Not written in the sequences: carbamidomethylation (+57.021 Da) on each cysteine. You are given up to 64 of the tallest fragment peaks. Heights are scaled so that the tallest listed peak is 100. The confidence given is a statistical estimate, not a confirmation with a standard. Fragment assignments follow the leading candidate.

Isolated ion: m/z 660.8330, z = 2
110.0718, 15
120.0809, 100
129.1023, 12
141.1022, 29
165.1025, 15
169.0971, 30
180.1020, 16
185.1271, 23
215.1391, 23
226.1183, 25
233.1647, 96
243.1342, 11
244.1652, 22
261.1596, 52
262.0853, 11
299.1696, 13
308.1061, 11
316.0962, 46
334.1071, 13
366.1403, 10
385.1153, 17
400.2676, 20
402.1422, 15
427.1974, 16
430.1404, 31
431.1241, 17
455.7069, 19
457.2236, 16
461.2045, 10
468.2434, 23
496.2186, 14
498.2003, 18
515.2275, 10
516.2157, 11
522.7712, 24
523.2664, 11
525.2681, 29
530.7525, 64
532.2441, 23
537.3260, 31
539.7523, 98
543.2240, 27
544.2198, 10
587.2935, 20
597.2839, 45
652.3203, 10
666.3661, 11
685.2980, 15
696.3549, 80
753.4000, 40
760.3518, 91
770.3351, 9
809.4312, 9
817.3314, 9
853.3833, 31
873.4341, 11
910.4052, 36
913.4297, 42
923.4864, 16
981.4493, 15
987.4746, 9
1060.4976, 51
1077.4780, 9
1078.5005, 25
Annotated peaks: y(2) +PK at 244.1652, y(3) +R at 400.2676, y(4) +H at 537.3260, y(5) +E at 666.3661, y(6) +S at 753.4000, y(7) +C at 913.4297, y(7)²⁺ at 457.2236, y(8) +F at 1060.4976, y(8)²⁺ at 530.7525, y(9)²⁺ +L at 587.2935, b(2) +FL at 261.1596, b(7)²⁺ at 461.2045, y(1)-H2O at 129.1023, a(2) at 233.1647, precursor-NH3²⁺ at 652.3203, Imm-H at 110.0718, Imm-F at 120.0809
Peptide: FLFCSEHRPK
Conf.: 99%
Theoretical neutral mass: 1319.6445 Da
Mass error: +5.3 ppm
Intensity explained: 36%
Bond coverage: 8 of 9
Protein match: High mobility group protein B2 (HMGB2, P26583)
Residues: 103-112
Taxon: Homo sapiens
Observed mass: 1319.651 Da
Residues whose order the peaks leave open: P9-K10

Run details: Sample origin: Homo sapiens. Conditions of this sample: material: formalin-fixed paraffin-embedded tumor tissue; clinical group: diffuse large B-cell lymphoma; mixed: patient tumor and super-SILAC cell line standard; extract: tryptic peptides, strong anion exchange fractionation. Fragmentation | HCD.